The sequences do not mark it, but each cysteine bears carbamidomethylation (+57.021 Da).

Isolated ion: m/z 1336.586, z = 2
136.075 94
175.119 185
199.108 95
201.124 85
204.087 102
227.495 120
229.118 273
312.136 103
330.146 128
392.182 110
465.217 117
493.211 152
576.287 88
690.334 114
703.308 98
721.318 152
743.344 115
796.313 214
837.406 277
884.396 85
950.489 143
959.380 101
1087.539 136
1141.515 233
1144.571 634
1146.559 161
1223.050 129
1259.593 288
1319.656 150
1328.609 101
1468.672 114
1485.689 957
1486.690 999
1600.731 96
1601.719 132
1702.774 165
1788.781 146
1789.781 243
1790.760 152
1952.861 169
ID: VEYPTMYSTDPEN(+0.98)GHIFNCIQR (confident)
Backbone bonds with an ion: 14 of 21
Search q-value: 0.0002
Observed mass: 2671.157 Da
Peak assignments: 136.08 = immonium Y | 175.12 = y1 | 199.11 = internal PT | 201.12 = a2 | 229.12 = b2 | 312.14 = internal PTM-H2O | 330.15 = internal PTM | 392.18 = b3 | 493.21 = internal YPTM | 576.29 = y4 | 690.33 = y5 | 703.31 = b6-H2O | 721.32 = b6 | 743.34 = y12 2+ | 837.41 = y6 | 884.40 = b7 | 950.49 = y7 | 1087.54 = y8 | 1144.57 = y9 | 1259.59 = y10 | 1468.67 = y12-NH3 | 1485.69 = y12 | 1486.69 = y12 iso1 | 1600.73 = y13 | 1788.78 = y15 | 1789.78 = y15 iso1

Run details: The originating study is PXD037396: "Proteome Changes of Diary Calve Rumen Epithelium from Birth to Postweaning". The sample is from Bos taurus. Recorded for this sample: strain: Holstein; material: rumen epithelium. The protein sample was treated with trypsin for digestion. Measured on Q Exactive HF (HCD).